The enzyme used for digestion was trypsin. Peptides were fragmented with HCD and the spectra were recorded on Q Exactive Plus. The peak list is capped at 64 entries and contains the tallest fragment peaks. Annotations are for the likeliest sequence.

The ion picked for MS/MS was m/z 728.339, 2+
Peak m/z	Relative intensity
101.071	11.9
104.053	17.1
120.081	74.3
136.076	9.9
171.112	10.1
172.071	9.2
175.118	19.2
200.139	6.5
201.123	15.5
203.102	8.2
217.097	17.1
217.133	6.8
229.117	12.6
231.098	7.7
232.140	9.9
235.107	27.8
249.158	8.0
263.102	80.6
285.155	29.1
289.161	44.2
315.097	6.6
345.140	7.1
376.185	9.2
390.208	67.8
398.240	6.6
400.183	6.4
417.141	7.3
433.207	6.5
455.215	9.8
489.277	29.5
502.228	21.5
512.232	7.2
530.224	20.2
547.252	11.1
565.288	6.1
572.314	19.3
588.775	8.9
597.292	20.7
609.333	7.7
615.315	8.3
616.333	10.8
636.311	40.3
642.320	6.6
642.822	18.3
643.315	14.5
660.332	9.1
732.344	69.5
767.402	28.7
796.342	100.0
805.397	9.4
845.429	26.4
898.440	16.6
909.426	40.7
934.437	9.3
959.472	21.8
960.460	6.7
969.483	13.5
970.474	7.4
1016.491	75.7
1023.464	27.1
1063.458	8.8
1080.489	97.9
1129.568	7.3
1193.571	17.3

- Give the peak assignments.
  y1 +R = 175.118 | y2 +G = 232.140 | y3 +G = 289.161 | y4 +T = 390.208 | y5 +V = 489.277 | y6 +M[+15.9949] = 636.311 | y7 +C[+57.0215] = 796.342 | y8 +L = 909.426 | y8++ = 455.215 | y9 +N = 1023.464 | y10 +G = 1080.489 | y11 +I = 1193.571 | y11++ = 597.292 | b2 +FD = 263.102 | b3 +I = 376.185 | b4 +G = 433.207 | b5 +N = 547.252 | b6 +L = 660.332 | y6-CH4SO = 572.314 | y7-CH4SO = 732.344 | y8-CH4SO = 845.429 | y9-CH4SO = 959.472 | y10-CH4SO = 1016.491 | y10-NH3 = 1063.458 | y11-CH4SO = 1129.568 | y11-CH4SO++ = 565.288 | y11-NH3++ = 588.775 | b5-NH3 = 530.224 | b6-H2O = 642.320 | a2 = 235.107 | int(IG) = 171.112 | int(GN) = 172.071 | int(VT) = 201.123 | int(DI) = 229.117 | int(IGN) = 285.155 | int(IGNL) = 398.240 | int(DIGN) = 400.183 | imm. M = 104.053 | imm. F = 120.081

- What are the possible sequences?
  FDIGNLC[+57.0215]M[+15.9949]VTGGR
Estimated confidence: 99%
Alternative assignments: none

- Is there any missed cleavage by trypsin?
  No, none.